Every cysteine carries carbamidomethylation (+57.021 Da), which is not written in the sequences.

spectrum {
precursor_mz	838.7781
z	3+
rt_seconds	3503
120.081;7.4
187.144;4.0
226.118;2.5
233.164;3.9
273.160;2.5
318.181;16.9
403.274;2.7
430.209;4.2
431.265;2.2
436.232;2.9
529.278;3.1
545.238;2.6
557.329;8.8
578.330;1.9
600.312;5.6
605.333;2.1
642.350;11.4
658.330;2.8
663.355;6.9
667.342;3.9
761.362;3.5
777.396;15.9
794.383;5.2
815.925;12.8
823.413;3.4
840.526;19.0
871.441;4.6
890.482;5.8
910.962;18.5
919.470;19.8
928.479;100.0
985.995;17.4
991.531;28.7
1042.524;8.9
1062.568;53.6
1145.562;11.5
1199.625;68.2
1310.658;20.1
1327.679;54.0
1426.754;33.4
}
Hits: {"GLFIIDPQGFVQHATINNLGFGR": "99%"}
Modifications: none | Theoretical neutral mass: 2513.3179 Da | Mass error: -2.2 ppm | Share of listed intensity explained: 81% | Bonds covered: 14 of 22 | Observed mass: 2513.312 Da
Ions assigned: 436.232 -> y(4), 663.355 -> y(6), 777.396 -> y(7), 890.482 -> y(8), 991.531 -> y(9), 1062.568 -> y(10), 1199.625 -> y(11), 600.312 -> y(11)²⁺, 1327.679 -> y(12), 1426.754 -> y(13), 815.925 -> y(15)²⁺, 928.479 -> y(17)²⁺, 985.995 -> y(18)²⁺, 318.181 -> b(3), 431.265 -> b(4), 1310.658 -> y(12)-NH3, 871.441 -> y(16)-NH3²⁺, 919.470 -> y(17)-H2O²⁺, 226.118 -> int. PQ, 430.209 -> int. PQGF, 529.278 -> int. PQGFV, 120.081 -> imm F

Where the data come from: The sample was obtained from Polytomella sp. SAG 198.80. Cleaved with trypsin. Spectra from Q Exactive HF.